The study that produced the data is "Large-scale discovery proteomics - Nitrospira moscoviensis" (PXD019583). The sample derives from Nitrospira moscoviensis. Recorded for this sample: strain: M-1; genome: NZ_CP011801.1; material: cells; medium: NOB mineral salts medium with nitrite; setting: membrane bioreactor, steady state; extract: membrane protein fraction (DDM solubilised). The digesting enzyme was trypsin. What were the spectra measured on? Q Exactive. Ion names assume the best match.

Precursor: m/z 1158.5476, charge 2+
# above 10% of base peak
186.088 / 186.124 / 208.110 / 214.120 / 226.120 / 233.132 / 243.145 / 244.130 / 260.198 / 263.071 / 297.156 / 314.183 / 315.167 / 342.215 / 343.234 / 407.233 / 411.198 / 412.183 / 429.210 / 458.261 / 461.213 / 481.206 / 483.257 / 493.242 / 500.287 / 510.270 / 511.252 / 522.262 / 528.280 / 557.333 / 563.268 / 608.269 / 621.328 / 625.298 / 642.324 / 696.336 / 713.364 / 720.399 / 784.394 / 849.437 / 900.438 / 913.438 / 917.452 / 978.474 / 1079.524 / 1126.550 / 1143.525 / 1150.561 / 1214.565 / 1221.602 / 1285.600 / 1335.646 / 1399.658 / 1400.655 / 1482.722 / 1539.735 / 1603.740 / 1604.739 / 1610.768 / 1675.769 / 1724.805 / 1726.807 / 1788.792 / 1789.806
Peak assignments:
186.09 internal NA
186.12 internal NV-CO
214.12 internal NV
243.15 internal KN
244.13 internal DK
260.20 y2
263.07 internal DM(+15.99)
297.16 b3-H2O
315.17 b3
342.22 internal KNV
343.23 y3-CH4SO
407.23 y3
411.20 b4-H2O
412.18 b4-NH3
429.21 b4
458.26 y4-CH4SO
500.29 a5
510.27 b5-H2O
511.25 b5-NH3
522.26 y4
528.28 b5
557.33 y5-CH4SO
621.33 y5
625.30 b6-NH3
642.32 b6
696.34 b7-NH3
713.36 b7
720.40 y6-CH4SO
784.39 y6
849.44 y7-CH4SO
913.44 y7
917.45 b9
1079.52 y9-CH4SO
1126.55 precursor-CH4SO 2+
1143.53 y9
1150.56 y10-CH4SO
1214.57 y10
1221.60 y11-CH4SO
1285.60 y11
1335.65 y12-CH4SO
1399.66 y12
1400.66 y12 13C
1482.72 y13-CH4SO
1539.74 y14-CH4SO
1603.74 y14
1604.74 y14 13C
1610.77 y15-CH4SO
Ranked matches:
1. ADKNVNAGFNAATEEYVDM(+15.99)IK, probability 0.99
Modifications: oxidation on M19; Formula: C99H154N26O36S; Theoretical neutral mass: 2315.0740 Da; Precursor mass error: +2.9 ppm; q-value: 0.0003; Protein: Chaperonin GroEL (groEL, A0A0K2G9S5); Stretches of unproven order: A1-K3, G8-F9, T13-E14, I20-K21